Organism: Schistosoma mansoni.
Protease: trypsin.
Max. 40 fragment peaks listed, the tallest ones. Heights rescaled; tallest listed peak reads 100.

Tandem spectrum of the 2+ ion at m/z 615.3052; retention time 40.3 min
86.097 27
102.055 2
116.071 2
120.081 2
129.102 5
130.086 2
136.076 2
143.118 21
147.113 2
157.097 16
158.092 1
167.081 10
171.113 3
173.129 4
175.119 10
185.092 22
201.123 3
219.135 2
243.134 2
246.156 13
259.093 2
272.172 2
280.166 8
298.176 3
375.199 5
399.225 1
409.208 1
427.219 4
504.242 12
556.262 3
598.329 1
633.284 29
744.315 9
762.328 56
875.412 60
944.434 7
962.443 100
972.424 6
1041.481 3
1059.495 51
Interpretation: GLPSLEEEEAR, firm
Modifications: none
Elemental formula: C51H84N14O21
Calculated monoisotopic mass: 1228.5935 Da
Precursor error: +1.9 ppm
Matched intensity: 94%
Cleavages seen: 9 of 10
Protein's organism: Schistosoma mansoni
Observed mass: 1228.596 Da
Residues whose order the peaks leave open: G1-L2
Peak identities: 175.119 [y1], 246.156 [y2], 375.199 [y3], 504.242 [y4], 633.284 [y5], 762.328 [y6], 875.412 [y7], 962.443 [y8], 1059.495 [y9], 171.113 [b2], 158.092 [y1-NH3], 744.315 [y6-H2O], 944.434 [y8-H2O], 1041.481 [y9-H2O], 143.118 [a2], 157.097 [internal-PS-CO], 167.081 [internal-PS-H2O], 173.129 [internal-SL-CO], 185.092 [internal-PS], 201.123 [internal-SL], 243.134 [internal-LE], 259.093 [internal-EE], 280.166 [internal-LPS-H2O], 298.176 [internal-LPS], 427.219 [internal-PSLE], 556.262 [internal-PSLEE], 86.097 [imm(L/I)], 102.055 [imm(E)]